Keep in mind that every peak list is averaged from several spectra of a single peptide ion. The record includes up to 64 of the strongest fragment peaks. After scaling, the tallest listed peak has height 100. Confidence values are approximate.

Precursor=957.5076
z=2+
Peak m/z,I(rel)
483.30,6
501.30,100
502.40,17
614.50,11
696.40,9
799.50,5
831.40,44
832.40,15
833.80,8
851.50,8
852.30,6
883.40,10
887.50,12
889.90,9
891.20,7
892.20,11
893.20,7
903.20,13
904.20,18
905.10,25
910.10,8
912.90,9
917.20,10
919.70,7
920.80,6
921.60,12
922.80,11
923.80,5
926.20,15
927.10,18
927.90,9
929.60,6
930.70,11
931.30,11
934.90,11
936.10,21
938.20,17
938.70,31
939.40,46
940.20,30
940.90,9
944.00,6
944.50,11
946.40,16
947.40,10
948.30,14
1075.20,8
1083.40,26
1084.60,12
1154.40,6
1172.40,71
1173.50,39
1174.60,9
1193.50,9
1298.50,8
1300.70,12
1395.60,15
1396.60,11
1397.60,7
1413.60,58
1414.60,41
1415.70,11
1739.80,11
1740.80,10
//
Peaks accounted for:
501.30	y_4
831.40	y_7
946.40	y_8
1172.40	y_10
1300.70	y_11
851.50	y_14++
1083.40	b_9
1298.50	b_11
1413.60	b_12
1739.80	b_15
483.30	y_4-H2O
1154.40	y_10-H2O
1395.60	b_12-H2O
948.30	precursor-H2O++
502.40	y_4 isotope
832.40	y_7 isotope
947.40	y_8 isotope
1084.60	b_9 isotope
1173.50	y_10 isotope
1414.60	b_12 isotope
1740.80	b_15 isotope
Best candidate: VLSQWKPEDSKDPTKR
ID confidence: near certain, 99%
Monoisotopic mass: 1913.0007 Da
Intensity explained: 51%
Species: Rattus norvegicus
Stretches of unproven order: V1-L2, S3-W5, P7-E8, S10-K11, P13-K15

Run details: Sample species: Rattus norvegicus. MS/MS fragmentation: CID. MS2 resolution: low (0.5 m/z tolerance).